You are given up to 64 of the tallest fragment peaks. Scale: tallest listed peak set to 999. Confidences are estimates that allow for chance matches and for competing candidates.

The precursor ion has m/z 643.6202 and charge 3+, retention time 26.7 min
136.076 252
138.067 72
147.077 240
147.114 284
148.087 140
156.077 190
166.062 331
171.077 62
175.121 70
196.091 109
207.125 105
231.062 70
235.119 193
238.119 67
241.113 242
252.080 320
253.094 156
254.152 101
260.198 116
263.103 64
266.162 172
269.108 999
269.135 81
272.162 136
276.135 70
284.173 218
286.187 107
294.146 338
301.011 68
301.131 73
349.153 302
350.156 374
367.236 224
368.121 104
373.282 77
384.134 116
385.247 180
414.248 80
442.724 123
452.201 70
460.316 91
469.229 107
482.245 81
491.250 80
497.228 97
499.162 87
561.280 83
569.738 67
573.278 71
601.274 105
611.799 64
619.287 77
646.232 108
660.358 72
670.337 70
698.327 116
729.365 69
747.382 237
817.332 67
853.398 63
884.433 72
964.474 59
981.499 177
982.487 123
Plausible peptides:
1. MHDDFSTNPHSVNYHK [almost certain]
Molecular formula: C83H117N25O27S | Calculated monoisotopic mass: 1927.8271 Da | Mass error: +6.0 ppm | Share of listed intensity explained: 39% | Backbone bonds with an ion: 10 of 15
Labelled peaks:
136.08  Y immonium
147.11  y1
241.11  a2
266.16  y2-H2O
269.11  b2
284.17  y2
368.12  int. HDD
384.13  b3
442.72  y7²⁺
482.25  y8-H2O²⁺
491.25  y8²⁺
499.16  b4
561.28  y4
646.23  b5
698.33  int. PHSVNY
729.37  y6-H2O
747.38  y6
884.43  y7
964.47  y8-NH3
981.50  y8

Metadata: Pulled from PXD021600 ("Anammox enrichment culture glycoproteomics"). Organisms in this study: Candidatus Kuenenia stuttgartensis and Candidatus Brocadia sapporoensis. Experimental condition: material: enrichment culture biomass. The digest was prepared with trypsin. Spectra from Q Exactive, fragmentation method HCD.